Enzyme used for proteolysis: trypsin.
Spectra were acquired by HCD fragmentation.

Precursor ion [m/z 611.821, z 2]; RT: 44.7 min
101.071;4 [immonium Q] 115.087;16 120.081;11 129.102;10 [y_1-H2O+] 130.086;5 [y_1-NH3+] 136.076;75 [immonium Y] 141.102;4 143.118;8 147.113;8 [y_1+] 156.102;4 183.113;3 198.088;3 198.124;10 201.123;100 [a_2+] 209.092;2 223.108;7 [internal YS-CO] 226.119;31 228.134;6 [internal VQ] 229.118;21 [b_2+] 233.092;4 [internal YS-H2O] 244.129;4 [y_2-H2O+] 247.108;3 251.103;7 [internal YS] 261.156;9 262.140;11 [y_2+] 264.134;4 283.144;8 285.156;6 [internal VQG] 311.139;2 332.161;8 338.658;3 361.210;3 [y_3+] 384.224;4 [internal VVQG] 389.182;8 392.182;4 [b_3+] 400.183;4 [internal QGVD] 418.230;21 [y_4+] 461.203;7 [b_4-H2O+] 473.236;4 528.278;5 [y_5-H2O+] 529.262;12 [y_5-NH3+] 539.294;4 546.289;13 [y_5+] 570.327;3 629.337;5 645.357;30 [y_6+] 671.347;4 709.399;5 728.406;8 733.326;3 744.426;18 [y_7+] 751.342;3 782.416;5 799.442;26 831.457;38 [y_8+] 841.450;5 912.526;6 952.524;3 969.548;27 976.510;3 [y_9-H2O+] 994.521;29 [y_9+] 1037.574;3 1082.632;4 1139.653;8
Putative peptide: DIYSVVQGVDK, probability 0.99
Chemical formula: C54H87N13O19 | Calculated mass: 1221.6241 Da | Explained intensity: 64% | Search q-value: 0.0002 | Measured neutral mass: 1221.627 Da | Specificity: one end was not made by the enzyme | Residues the ladder does not order: D1-I2